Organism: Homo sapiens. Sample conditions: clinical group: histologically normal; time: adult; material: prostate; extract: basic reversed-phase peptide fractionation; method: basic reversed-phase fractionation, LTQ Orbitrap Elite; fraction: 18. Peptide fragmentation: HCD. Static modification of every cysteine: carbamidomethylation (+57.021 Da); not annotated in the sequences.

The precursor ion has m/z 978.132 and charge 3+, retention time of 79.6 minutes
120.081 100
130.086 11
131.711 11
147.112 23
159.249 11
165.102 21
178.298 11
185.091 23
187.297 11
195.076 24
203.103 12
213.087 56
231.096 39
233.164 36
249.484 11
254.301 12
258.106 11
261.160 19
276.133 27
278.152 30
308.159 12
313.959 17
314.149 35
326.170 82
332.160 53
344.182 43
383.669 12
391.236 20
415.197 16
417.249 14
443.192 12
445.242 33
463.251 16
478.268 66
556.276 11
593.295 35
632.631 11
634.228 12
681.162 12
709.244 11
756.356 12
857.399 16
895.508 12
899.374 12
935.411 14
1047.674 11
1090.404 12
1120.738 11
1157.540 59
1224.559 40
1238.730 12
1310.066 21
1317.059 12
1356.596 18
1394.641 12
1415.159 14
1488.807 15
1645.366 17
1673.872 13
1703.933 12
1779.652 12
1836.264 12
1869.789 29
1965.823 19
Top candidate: ETLFQPSFIGMESAGIHETTYN[Deamidated]SIMK
Posterior probability: 0.99
Chemical formula: C130H198N30O43S2
Theoretical neutral mass: 2931.3670 Da
Cleavages seen: 13 of 25
Identified fragments:
120.081 → F immonium
326.170 → b_3-H2O
478.268 → y_4
1157.540 → y_21++
213.087 → b_2-H2O
332.160 → int. PSF
344.182 → b_3
1224.559 → y_10
231.096 → b_2
233.164 → int. LF-CO
314.149 → int. PSF-H2O
593.295 → y_5
445.242 → int. PSFI
278.152 → y_2
276.133 → int. FQ
147.112 → y_1
185.091 → int. PS
391.236 → y_3
261.160 → int. LF
857.399 → y_7
935.411 → y_17++
203.103 → a_2
756.356 → y_6
1394.641 → y_12
130.086 → y_1-NH3